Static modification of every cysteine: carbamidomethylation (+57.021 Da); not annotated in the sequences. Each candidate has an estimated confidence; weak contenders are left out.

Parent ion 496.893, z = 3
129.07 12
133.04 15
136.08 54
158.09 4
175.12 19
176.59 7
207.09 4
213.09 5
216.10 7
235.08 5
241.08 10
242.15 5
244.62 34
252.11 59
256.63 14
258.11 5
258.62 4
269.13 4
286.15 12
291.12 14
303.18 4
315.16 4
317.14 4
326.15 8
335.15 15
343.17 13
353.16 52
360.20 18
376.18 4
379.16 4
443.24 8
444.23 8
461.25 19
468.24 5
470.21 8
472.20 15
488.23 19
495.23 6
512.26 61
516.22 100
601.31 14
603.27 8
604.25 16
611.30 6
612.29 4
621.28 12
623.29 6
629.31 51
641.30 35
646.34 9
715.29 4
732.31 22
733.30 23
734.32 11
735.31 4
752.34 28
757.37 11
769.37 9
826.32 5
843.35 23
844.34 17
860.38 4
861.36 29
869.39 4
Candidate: unassigned

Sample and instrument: Proteins were proteolysed with trypsin. Instrument = Orbitrap Exploris 480; fragmentation = HCD.